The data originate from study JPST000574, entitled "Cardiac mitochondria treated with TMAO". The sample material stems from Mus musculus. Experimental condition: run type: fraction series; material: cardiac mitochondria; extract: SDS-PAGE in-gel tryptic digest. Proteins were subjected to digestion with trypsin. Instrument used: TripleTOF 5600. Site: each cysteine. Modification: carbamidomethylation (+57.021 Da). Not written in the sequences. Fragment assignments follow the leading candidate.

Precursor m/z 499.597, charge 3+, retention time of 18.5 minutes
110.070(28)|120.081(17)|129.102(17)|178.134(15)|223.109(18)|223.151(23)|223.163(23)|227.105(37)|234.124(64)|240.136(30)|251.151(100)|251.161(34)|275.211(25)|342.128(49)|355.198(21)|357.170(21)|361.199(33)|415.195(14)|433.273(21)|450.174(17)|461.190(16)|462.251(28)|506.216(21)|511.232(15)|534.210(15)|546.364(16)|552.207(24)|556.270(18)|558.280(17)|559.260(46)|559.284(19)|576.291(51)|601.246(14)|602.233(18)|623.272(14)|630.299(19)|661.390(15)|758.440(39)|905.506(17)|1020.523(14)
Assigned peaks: H immonium at 110.070, F immonium at 120.081, y(1)-H2O at 129.102, a(2) at 223.151, b(2) at 251.151, y(2) at 275.211, int(PED) at 342.128, int(PEK) at 355.198, y(5) at 661.390, y(6) at 758.440, y(7) at 905.506, y(8) at 1020.523
Possible identities:
1. LHPEDFPEKEKK, probability 99%
Bond coverage: 6 of 11 | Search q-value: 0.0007 | Order taken from the database: L1-H2, P3-E4, E8-E10